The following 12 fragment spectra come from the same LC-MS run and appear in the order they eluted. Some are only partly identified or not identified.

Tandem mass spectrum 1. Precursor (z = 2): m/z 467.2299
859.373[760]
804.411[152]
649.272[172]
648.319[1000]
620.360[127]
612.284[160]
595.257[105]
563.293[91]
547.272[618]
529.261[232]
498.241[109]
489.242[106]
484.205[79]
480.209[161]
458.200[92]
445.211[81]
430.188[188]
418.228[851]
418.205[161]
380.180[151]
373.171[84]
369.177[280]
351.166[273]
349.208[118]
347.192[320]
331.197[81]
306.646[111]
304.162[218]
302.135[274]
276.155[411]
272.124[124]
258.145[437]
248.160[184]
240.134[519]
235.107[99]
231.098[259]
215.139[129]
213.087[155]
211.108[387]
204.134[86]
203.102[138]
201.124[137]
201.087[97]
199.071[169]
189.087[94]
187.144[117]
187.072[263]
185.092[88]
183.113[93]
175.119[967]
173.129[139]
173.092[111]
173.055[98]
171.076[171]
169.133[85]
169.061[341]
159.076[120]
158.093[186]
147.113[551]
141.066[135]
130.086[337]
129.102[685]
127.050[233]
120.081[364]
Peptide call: Q[Deamidated]GVTEAAEK, 99%
PTMs: deamidation on Q1; Bond coverage: 8 of 8
Annotated peaks: {"y1-H2O": 129.102, "y1-NH3": 130.086, "y1": 147.113, "a2": 159.076, "b2-H2O": 169.061, "b2": 187.072, "a3": 258.145, "int(EAA)": 272.124, "y2": 276.155, "int(TEA)": 302.135, "y3": 347.192, "b4-H2O": 369.177, "int(TEAA)": 373.171, "y4": 418.228, "y5-H2O": 529.261, "y5": 547.272, "y6": 648.319, "y8": 804.411}

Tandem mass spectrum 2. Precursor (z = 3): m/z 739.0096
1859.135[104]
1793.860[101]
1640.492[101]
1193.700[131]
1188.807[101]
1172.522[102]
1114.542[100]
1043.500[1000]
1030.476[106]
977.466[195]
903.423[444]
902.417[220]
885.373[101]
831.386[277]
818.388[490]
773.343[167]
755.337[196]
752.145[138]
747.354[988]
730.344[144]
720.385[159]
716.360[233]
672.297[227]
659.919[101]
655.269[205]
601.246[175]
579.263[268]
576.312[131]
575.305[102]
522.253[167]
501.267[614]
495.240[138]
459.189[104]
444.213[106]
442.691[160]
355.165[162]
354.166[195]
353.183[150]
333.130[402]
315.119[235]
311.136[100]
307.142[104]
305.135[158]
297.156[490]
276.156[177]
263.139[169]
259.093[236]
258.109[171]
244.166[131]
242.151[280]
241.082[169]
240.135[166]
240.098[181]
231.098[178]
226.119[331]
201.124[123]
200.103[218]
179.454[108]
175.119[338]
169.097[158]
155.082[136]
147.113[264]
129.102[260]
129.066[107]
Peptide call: [Carbamyl]-KGEGDAATEQAAPQAPASSEEK, 90%
PTMs: carbamylation on the N-terminus; Bond coverage: 9 of 21; From protein: Neuromodulin (GAP43, P17677); Position in protein: 113-134
Annotated peaks: {"y1-H2O": 129.102, "y1": 147.113, "int(AAP)": 240.135, "int(DAA)": 258.109, "y2": 276.156, "int(APQ)": 297.156, "b9-H2O 2+": 442.691, "y10 2+": 522.253, "y5": 579.263, "int(PASSEE)": 601.246, "b7-NH3": 655.269, "b7": 672.297, "y7": 747.354, "b8-H2O": 755.337, "b8": 773.343, "y8": 818.388, "y10": 1043.500, "y11": 1114.542, "b12": 1172.522}

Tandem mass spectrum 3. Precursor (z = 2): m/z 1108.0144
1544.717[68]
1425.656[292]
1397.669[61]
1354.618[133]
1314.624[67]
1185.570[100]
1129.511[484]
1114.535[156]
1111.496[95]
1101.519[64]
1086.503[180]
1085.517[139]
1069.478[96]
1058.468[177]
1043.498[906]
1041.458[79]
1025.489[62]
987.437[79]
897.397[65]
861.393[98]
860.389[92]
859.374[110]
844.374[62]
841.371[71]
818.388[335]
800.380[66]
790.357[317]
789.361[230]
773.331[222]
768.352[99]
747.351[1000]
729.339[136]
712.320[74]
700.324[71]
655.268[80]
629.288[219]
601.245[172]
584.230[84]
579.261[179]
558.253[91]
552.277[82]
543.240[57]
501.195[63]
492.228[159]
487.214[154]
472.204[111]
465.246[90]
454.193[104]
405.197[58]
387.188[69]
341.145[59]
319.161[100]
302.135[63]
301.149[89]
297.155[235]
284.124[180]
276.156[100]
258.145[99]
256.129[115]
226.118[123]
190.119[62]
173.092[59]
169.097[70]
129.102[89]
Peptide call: [Carbamyl]-KGEGDAATEQAAPQAPASSEEK, 55%; alternatively KGEGDAATEQAAPQAPASSEEK[Carbamyl], 35%
These differ only in where the modification sits.
From protein: Neuromodulin (GAP43, P17677); Position in protein: 113-134
Annotated peaks under the best match: {"y1-H2O": 129.102, "int(AP)": 169.097, "int(AT)": 173.092, "int(PQ)": 226.118, "int(PAS)": 256.129, "y2-H2O": 258.145, "y2": 276.156, "int(ATE-H2O)": 284.124, "int(APQ)": 297.155, "int(ATE)": 302.135, "b3-NH3": 341.145, "y3-H2O": 387.188, "y3": 405.197, "int(PQAPA)": 465.246, "int(PASSE)": 472.204, "y4": 492.228, "int(PQAPAS)": 552.277, "y5": 579.261, "b6-NH3": 584.230, "int(PASSEE)": 601.245, "b7-NH3": 655.268, "y7-H2O": 729.339, "y7": 747.351, "y8-H2O": 800.380, "y8": 818.388, "b19-NH3 2+": 897.397, "y10-H2O": 1025.489, "y10": 1043.498, "y11": 1114.535, "y12": 1185.570, "y14-NH3": 1425.656}

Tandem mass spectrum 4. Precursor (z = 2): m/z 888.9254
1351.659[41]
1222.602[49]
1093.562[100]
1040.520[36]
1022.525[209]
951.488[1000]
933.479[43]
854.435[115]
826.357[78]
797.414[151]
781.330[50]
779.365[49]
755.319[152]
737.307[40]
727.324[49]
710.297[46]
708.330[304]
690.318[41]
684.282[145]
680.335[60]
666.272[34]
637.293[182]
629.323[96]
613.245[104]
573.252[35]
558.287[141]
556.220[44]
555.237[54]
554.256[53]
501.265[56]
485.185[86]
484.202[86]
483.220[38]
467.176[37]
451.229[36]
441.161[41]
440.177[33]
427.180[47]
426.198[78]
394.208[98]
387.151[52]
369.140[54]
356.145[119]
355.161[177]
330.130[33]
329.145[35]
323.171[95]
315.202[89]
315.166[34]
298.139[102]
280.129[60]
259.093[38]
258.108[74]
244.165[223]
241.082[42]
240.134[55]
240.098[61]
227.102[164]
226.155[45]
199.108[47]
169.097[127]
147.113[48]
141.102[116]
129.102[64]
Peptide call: APEQEQ[Deamidated]AAPGPAAGGEAPK, 99%
PTMs: deamidation on Q6; Bond coverage: 15 of 18; From protein: Brain acid soluble protein 1 (BASP1, P80723); Position in protein: 103-121
Annotated peaks: {"y1-H2O": 129.102, "a2": 141.102, "y1": 147.113, "b2": 169.097, "int(PE-CO)": 199.108, "y2-H2O": 226.155, "int(PE)": 227.102, "int(EQ-H2O)": 240.098, "int(AAP)": 240.134, "int(EQ[Deamidated]-H2O)": 241.082, "y2": 244.165, "int(EQ)": 258.108, "int(EQ[Deamidated])": 259.093, "b3-H2O": 280.129, "b3": 298.139, "y3": 315.202, "int(APGP)": 323.171, "int(EQ[Deamidated]A)": 330.130, "int(PEQ)": 355.161, "int(EQE-H2O)": 369.140, "int(EQE)": 387.151, "int(PGPAA)": 394.208, "b4": 426.198, "int(PGPAAG)": 451.229, "int(PAAGGE)": 483.220, "int(PEQE)": 484.202, "y5": 501.265, "b5": 555.237, "y6": 558.287, "int(PEQEQ[Deamidated])": 613.245, "y7": 629.323, "b6-H2O": 666.272, "b6": 684.282, "a7": 727.324, "b7-H2O": 737.307, "b7": 755.319, "y9": 797.414, "b8": 826.357, "y10": 854.435, "y11-H2O": 933.479, "y11": 951.488, "y12": 1022.525, "y13": 1093.562, "y14": 1222.602, "y15": 1351.659}

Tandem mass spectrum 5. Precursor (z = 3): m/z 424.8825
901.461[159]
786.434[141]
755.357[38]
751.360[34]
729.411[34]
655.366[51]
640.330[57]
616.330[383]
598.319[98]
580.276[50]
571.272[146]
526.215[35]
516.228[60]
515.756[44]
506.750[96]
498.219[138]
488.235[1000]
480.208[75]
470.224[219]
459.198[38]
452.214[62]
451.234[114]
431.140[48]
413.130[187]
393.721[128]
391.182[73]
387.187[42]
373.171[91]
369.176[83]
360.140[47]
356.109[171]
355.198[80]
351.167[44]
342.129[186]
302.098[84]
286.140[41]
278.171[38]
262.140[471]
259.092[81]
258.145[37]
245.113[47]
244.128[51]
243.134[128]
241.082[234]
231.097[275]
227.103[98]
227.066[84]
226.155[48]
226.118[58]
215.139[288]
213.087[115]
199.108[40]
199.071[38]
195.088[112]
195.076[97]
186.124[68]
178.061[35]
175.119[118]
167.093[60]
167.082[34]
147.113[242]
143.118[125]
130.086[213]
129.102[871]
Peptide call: IEQ[Deamidated]DGIKPEDK, 99%
PTMs: deamidation on Q3; Bond coverage: 10 of 10; From protein: Neuromodulin (GAP43, P17677); Position in protein: 20-30
Annotated peaks: {"y1-H2O": 129.102, "y1-NH3": 130.086, "y1": 147.113, "int(PE-CO)": 199.108, "a2": 215.139, "int(KP)": 226.155, "int(PE)": 227.103, "int(EQ[Deamidated]-CO)": 231.097, "int(EQ[Deamidated]-H2O)": 241.082, "b2": 243.134, "y2-H2O": 244.128, "y2-NH3": 245.113, "int(EQ[Deamidated])": 259.092, "y2": 262.140, "int(DGI)": 286.140, "int(Q[Deamidated]DG)": 302.098, "int(PED)": 342.129, "int(KPE)": 355.198, "y3-H2O": 373.171, "y10 3+": 387.187, "y3": 391.182, "y7 2+": 393.721, "int(EQ[Deamidated]DG)": 431.140, "y8 2+": 451.234, "y4-H2O": 470.224, "y4": 488.235, "y9-H2O 2+": 506.750, "y9 2+": 515.756, "b5-H2O": 526.215, "y10-H2O 2+": 571.272, "y10 2+": 580.276, "y5-H2O": 598.319, "y5": 616.330, "y6": 729.411, "y7": 786.434, "y8": 901.461}

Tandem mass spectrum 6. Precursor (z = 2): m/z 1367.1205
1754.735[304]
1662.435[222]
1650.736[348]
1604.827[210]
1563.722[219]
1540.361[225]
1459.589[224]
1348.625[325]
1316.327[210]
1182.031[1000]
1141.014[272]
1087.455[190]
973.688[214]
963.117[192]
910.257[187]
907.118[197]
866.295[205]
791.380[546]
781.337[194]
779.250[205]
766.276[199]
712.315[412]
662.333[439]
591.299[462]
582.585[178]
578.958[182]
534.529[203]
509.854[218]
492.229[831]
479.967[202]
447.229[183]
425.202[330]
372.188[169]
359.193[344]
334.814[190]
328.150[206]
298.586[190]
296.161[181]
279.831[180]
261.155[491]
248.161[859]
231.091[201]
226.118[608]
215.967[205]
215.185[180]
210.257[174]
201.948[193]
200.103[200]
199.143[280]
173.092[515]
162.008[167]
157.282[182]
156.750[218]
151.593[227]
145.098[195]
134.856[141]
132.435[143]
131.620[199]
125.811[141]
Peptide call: ATAQPPTETGESSQAEEN[Deamidated]IEAVDETK, 80%; alternatively ATAQPPTETGESSQ[Deamidated]AEENIEAVDETK, 10%
These differ only in where the modification sits.
From protein: Neuromodulin (GAP43, P17677); Position in protein: 191-216
Annotated peaks under the best match: {"a2": 145.098, "b2": 173.092, "b3-H2O": 226.118, "y2": 248.161, "int(PPT)": 296.161, "int(PTE)": 328.150, "y3-H2O": 359.193, "b4": 372.188, "int(PPTE)": 425.202, "y4": 492.229, "y5": 591.299, "y6": 662.333, "y7": 791.380, "y12": 1348.625, "y14": 1563.722, "y15": 1650.736}

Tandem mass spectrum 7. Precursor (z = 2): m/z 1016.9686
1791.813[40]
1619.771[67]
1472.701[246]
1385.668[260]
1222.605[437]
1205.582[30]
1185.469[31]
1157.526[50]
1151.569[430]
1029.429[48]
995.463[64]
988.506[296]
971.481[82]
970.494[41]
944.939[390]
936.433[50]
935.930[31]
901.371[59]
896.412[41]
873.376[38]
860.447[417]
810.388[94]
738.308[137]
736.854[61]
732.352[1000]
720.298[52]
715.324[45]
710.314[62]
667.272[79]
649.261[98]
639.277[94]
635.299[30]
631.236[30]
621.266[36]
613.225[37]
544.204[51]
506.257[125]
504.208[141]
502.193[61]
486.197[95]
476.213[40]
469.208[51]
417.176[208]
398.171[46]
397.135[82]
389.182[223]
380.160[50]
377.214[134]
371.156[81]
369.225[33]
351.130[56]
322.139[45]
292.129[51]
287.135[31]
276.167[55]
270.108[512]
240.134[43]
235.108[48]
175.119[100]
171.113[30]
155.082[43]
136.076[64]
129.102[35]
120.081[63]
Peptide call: [Carbamyl]-TPGDFSYAYQKPEETTR, 99%
PTMs: carbamylation on the N-terminus; Bond coverage: 15 of 16; From protein: Microtubule-associated protein 1B (MAP1B, P46821); Position in protein: 1864-1880
Annotated peaks: {"immonium F": 120.081, "immonium Y": 136.076, "int(PG)": 155.082, "y1": 175.119, "int(FS)": 235.108, "int(PGD)": 270.108, "y2": 276.167, "int(YQ)": 292.129, "int(SYA)": 322.139, "y3": 377.214, "int(FSY-H2O)": 380.160, "int(FSY)": 398.171, "int(PGDF)": 417.176, "int(FSYA)": 469.208, "int(PGDFS)": 504.208, "y4": 506.257, "y5": 635.299, "int(PGDFSY)": 667.272, "y6-NH3": 715.324, "y6": 732.352, "y12 2+": 736.854, "y13 2+": 810.388, "y7": 860.447, "y15 2+": 896.412, "y16-H2O 2+": 935.930, "y16-NH3 2+": 936.433, "y16 2+": 944.939, "y8-H2O": 970.494, "y8-NH3": 971.481, "y8": 988.506, "y9": 1151.569, "y10-NH3": 1205.582, "y10": 1222.605, "y11": 1385.668, "y12": 1472.701, "y13": 1619.771, "y15": 1791.813}

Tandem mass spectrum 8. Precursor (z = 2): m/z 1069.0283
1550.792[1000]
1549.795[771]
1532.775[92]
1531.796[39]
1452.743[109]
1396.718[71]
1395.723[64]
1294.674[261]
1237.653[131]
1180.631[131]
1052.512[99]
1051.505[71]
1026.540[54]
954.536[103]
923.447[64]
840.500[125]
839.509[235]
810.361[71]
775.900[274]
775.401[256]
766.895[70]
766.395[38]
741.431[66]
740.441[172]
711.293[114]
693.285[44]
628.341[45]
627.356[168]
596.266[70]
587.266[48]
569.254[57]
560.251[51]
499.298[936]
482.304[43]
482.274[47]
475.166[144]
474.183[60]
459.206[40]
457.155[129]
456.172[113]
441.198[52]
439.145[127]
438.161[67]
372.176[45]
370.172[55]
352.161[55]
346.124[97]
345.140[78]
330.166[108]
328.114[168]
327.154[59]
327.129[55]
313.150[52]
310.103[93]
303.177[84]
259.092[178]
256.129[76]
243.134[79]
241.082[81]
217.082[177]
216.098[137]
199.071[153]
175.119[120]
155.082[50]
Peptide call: EESQLPGTGGPEDVLQPVQR at M+1, 90%
PTMs: none; Bond coverage: 16 of 19; From protein: A-kinase anchor protein 12 (AKAP12, Q02952); Position in protein: 1052-1071
Annotated peaks: {"int(PG)": 155.082, "y1": 175.119, "int(ES-H2O)": 199.071, "int(SQ)": 216.098, "int(ES)": 217.082, "b2-H2O": 241.082, "int(PGT)": 256.129, "b2": 259.092, "y2": 303.177, "int(PGTG)": 313.150, "int(ESQ-H2O)": 327.129, "b3-H2O": 328.114, "int(ESQ)": 345.140, "b3": 346.124, "int(PGTGG)": 370.172, "int(PEDV)": 441.198, "b4-H2O": 456.172, "b4-NH3": 457.155, "b4": 474.183, "y4-NH3": 482.274, "y4": 499.298, "b5-H2O": 569.254, "b5": 587.266, "y5": 627.356, "y6": 740.441, "y15-H2O 2+": 766.395, "y15-NH3 2+": 766.895, "y15 2+": 775.401, "y15 2+ isotope": 775.900, "y7": 839.509, "y8": 954.536, "y10": 1180.631, "y11": 1237.653, "y12": 1294.674, "y13": 1395.723, "y13 isotope": 1396.718, "y14": 1452.743, "y15-H2O": 1531.796, "y15-NH3": 1532.775, "y15": 1549.795, "y15 isotope": 1550.792}

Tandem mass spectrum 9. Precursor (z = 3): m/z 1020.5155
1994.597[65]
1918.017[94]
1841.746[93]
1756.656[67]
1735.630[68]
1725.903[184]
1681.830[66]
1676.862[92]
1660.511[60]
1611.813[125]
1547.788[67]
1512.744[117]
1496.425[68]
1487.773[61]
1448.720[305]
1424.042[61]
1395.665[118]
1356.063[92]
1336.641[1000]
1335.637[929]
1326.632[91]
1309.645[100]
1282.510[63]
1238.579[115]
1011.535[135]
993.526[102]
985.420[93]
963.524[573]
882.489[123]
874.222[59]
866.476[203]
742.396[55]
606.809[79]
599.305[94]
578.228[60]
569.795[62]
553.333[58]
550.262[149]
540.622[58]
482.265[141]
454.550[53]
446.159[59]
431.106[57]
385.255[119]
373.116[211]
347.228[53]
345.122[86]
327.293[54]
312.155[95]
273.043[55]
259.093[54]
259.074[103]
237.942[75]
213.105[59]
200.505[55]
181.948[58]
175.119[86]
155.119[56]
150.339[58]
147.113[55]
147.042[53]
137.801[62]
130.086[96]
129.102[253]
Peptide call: ETVKPVEVEEGESVVLPC[Carbamidomethyl]N[Deamidated]PPPSAEPLR, 90%
PTMs: carbamidomethylation on C18 and deamidation on N19; Bond coverage: 12 of 27; From protein: Neural cell adhesion molecule L1 (L1CAM, P32004); Position in protein: 141-168
Annotated peaks: {"y1": 175.119, "int(EE)": 259.093, "b3-H2O": 312.155, "int(PC[Carbamidomethyl]N[Deamidated])": 373.116, "y3": 385.255, "y9 2+": 482.265, "b11 2+": 599.305, "y8": 866.476, "b8": 882.489, "y9": 963.524, "b9-H2O": 993.526, "b9": 1011.535, "y11": 1238.579, "b12": 1326.632, "y12": 1335.637, "y12 isotope": 1336.641, "b13-H2O": 1395.665, "y13": 1448.720, "b14": 1512.744, "y14": 1547.788, "b15": 1611.813}

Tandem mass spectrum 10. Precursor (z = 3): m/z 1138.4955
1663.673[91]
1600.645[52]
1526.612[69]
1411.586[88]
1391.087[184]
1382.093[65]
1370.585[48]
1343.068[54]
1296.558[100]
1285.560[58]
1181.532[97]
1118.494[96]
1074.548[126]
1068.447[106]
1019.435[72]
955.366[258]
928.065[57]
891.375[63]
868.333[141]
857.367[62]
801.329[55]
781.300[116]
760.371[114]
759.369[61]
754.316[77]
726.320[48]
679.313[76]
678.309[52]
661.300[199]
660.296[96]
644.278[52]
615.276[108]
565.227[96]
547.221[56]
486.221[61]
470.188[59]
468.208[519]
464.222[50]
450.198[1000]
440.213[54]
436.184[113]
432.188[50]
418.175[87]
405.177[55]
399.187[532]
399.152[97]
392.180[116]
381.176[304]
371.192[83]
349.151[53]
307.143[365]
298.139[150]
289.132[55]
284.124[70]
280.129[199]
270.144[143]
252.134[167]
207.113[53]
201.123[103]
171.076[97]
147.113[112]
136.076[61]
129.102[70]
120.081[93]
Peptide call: [Gln->pyro-Glu]-QSVTSFPDADAFHHQVHDDDLLSSSEEEC[Carbamidomethyl]K, 99%
PTMs: cyclisation to pyroglutamate on the N-terminus and carbamidomethylation on C29; Bond coverage: 17 of 29; From protein: Emerin (EMD, P50402); Position in protein: 119-148
Annotated peaks: {"immonium F": 120.081, "y1-H2O": 129.102, "y1": 147.113, "a2": 171.076, "int(VT)": 201.123, "a3": 270.144, "b3-H2O": 280.129, "int(PDA)": 284.124, "y2-H2O": 289.132, "b3": 298.139, "y2": 307.143, "a4": 371.192, "b4-H2O": 381.176, "int(PDAD)": 399.152, "b4": 399.187, "int(ADAF)": 405.177, "y3-H2O": 418.175, "y3": 436.184, "b5-H2O": 468.208, "int(PDADA)": 470.188, "b5": 486.221, "y4-H2O": 547.221, "y4": 565.227, "b6-H2O": 615.276, "y6": 781.300, "y7": 868.333, "y8": 955.366, "y9": 1068.447, "y10": 1181.532, "y11": 1296.558, "y24 2+": 1391.087, "y12": 1411.586, "y13": 1526.612, "y14": 1663.673}

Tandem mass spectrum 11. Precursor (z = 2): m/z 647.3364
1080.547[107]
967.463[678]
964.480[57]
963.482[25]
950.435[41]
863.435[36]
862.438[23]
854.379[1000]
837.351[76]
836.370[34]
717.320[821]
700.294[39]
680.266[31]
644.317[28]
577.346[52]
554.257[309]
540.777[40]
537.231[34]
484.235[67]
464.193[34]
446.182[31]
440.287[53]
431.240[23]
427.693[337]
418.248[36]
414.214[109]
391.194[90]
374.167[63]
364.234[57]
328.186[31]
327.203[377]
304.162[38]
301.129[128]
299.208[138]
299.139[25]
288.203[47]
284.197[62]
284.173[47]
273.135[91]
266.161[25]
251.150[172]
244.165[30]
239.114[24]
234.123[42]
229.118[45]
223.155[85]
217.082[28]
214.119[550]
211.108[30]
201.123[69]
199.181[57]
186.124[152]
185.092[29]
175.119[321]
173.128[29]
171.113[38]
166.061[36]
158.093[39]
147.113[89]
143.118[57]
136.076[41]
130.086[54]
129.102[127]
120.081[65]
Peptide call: [Carbamyl]-GLILHYYSER, 99%
PTMs: carbamylation on the N-terminus; Bond coverage: 8 of 9; From protein: Guanylate cyclase soluble subunit beta-1 (GUCY1B1, Q02153); Position in protein: 130-139
Annotated peaks: {"immonium Y": 136.076, "y1-NH3": 158.093, "y1": 175.119, "a2": 186.124, "b2": 214.119, "int(SE)": 217.082, "int(LH-CO)": 223.155, "int(LH)": 251.150, "int(HY-CO)": 273.135, "a3": 299.208, "int(HY)": 301.129, "y2": 304.162, "b3": 327.203, "int(ILH)": 364.234, "y3-NH3": 374.167, "y3": 391.194, "int(LHY)": 414.214, "y6 2+": 427.693, "b4": 440.287, "int(HYY)": 464.193, "y7 2+": 484.235, "y4-NH3": 537.231, "y8 2+": 540.777, "y4": 554.257, "b5": 577.346, "y5-NH3": 700.294, "y5": 717.320, "y6-H2O": 836.370, "y6-NH3": 837.351, "y6": 854.379, "y7-NH3": 950.435, "y7": 967.463, "y8": 1080.547}

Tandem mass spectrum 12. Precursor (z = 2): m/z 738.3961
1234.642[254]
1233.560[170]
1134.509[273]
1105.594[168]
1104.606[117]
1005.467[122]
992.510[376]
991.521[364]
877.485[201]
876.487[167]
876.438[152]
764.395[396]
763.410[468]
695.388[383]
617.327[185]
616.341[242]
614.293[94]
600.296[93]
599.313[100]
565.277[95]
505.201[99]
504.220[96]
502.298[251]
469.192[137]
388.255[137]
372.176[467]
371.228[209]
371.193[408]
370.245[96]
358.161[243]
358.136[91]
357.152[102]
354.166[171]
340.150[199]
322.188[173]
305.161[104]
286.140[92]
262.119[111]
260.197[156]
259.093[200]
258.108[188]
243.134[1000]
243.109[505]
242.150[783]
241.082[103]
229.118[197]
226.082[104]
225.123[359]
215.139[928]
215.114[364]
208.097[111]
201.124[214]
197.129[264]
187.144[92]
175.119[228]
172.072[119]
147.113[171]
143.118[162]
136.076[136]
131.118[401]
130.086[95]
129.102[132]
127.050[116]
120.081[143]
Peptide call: LQEIDIFN[Deamidated]NQLK, 60%; alternatively LQ[Deamidated]EIDIFNNQLK, 25%; alternatively LQEIDIFNNQLK at M+1, 10%; alternatively LQEIDIFNN[Deamidated]QLK, 5%
From protein: Intersectin-1 (ITSN1, Q15811); Position in protein: 597-608
Annotated peaks under the best match: {"immonium F": 120.081, "y1-H2O": 129.102, "y1-NH3": 130.086, "y1": 147.113, "b2-NH3": 225.123, "b2": 242.150, "y2": 260.197, "int(EID-H2O)": 340.150, "b3-NH3": 354.166, "int(N[Deamidated]NQ)": 358.136, "int(EID)": 358.161, "y3-H2O": 370.245, "b3": 371.193, "y3-NH3": 371.228, "y3": 388.255, "y4": 502.298, "int(FN[Deamidated]NQ)": 505.201, "b5": 599.313, "y5-NH3": 600.296, "y5": 617.327, "y6": 764.395, "y7": 877.485, "y8": 992.510, "y9": 1105.594, "y10": 1234.642}

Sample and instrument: This sample is of Homo sapiens origin. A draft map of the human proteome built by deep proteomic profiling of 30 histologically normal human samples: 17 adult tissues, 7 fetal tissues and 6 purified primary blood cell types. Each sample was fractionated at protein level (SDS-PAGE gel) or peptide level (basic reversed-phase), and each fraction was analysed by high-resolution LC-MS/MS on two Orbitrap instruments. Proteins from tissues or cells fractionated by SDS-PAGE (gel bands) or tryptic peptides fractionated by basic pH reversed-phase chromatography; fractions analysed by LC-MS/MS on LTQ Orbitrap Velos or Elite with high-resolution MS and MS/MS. Experimental condition: clinical group: histologically normal; time: fetal; material: brain; extract: basic reversed-phase peptide fractionation; method: basic reversed-phase fractionation, LTQ Orbitrap Elite; fraction: 18. enzyme=trypsin. Precursors were fragmented using HCD.